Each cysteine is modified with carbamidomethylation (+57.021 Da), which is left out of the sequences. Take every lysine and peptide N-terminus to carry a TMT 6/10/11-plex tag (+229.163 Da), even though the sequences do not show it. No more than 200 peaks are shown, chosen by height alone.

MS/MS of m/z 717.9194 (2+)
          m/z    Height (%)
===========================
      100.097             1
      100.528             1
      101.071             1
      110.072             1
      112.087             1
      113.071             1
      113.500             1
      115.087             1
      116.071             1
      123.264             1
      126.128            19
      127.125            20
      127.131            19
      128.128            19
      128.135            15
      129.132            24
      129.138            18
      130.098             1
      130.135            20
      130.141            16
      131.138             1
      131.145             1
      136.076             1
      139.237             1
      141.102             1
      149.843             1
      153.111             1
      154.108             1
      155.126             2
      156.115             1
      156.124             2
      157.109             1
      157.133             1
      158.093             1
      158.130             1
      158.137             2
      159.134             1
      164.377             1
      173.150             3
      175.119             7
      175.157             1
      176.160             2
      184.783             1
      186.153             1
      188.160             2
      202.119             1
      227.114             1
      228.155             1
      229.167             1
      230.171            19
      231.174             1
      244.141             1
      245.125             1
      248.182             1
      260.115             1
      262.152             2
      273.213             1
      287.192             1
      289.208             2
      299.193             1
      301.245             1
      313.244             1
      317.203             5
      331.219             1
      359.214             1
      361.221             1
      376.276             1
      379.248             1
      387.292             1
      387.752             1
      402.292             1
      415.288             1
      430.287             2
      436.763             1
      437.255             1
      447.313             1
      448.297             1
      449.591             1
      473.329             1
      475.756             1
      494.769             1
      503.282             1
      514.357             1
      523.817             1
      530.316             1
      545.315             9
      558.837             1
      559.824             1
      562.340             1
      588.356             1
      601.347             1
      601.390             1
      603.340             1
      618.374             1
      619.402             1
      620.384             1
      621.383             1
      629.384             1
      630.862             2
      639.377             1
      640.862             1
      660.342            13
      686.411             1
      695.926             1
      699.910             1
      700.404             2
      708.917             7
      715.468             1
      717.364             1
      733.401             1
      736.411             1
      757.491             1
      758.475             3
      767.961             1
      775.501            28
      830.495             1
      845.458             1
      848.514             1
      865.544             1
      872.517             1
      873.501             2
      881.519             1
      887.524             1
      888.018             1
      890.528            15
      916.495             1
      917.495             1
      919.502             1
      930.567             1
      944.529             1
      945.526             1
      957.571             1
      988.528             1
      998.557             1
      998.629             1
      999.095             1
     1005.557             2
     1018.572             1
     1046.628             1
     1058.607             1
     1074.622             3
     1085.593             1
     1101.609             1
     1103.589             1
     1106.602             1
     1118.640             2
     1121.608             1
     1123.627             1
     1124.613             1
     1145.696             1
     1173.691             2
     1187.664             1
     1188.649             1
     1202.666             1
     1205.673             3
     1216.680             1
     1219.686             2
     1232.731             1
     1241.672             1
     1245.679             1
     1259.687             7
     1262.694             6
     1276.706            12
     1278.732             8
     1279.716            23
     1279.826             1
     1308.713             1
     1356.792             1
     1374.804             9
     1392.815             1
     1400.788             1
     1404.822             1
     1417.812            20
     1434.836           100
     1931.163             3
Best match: SLDDGKVSR (0.99)
Elemental formula: C55[13C]8H109N15[15N]2O20
Mass error: -0.1 ppm
Cleavages seen: 7 of 8
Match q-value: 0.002
Protein match: SEC23-interacting protein (SEC23IP, Q9Y6Y8)
Protein positions: 486-494
Neutral mass: 1433.824 Da
Assigned peaks: y1+ at 175.119, y2+ at 262.152, y3+ at 361.221, y5+ at 775.501, y6+ at 890.528, y7+ at 1005.557, y7++ at 503.282, y8+ at 1118.640, y8++ at 559.824, b1+ at 317.203, b2+ at 430.287, b3+ at 545.315, b4+ at 660.342, b6+ at 1074.622, b7+ at 1173.691, b8++ at 630.862, y1-H2O+ at 157.109, y1-NH3+ at 158.093, y2-H2O+ at 244.141, y2-NH3+ at 245.125, y5-H2O+ at 757.491, y5-NH3+ at 758.475, y5-H2O++ at 379.248, y6-H2O+ at 872.517, y6-NH3+ at 873.501, y6-H2O++ at 436.763, y6-NH3++ at 437.255, y7-NH3+ at 988.528, y7-NH3++ at 494.769, y8-NH3+ at 1101.609, a1+ at 289.208, a2+ at 402.292, a6+ at 1046.628, a7+ at 1145.696, p-H2O++ at 708.917, p+ at 1434.836, int. GKV at 514.357, int. DGK at 530.316, int. GKVS at 601.390, int. DGKV at 629.384, imm R-NH3 at 112.087, cleaved tag at 230.171, reporter ion at 126.128, reporter ion at 127.125, reporter ion at 127.131, reporter ion at 128.128, reporter ion at 128.135, reporter ion at 129.132, reporter ion at 129.138, reporter ion at 130.135, reporter ion at 130.141, reporter ion at 131.138, reporter ion at 131.145, cleaved tag iso1 at 231.174

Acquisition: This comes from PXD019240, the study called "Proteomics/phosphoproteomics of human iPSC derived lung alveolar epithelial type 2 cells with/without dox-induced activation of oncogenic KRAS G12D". Source species: Homo sapiens. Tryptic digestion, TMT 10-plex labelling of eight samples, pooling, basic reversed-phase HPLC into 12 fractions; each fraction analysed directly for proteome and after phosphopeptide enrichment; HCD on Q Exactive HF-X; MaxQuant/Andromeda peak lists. The sample: strain: iPSC line with NKX2-1 GFP and SFTPC tdTomato reporters; material: iPSC-derived alveolar epithelial type 2 cells; genotype: doxycycline-inducible KRAS G12D in AAVS1; extract: whole proteome; tmt mix: doxycycline vs vehicle. Proteolysis: trypsin. Data were collected on Q Exactive HF-X. Processing: isotope clusters collapsed and converted to charge 1; other peaks left as measured.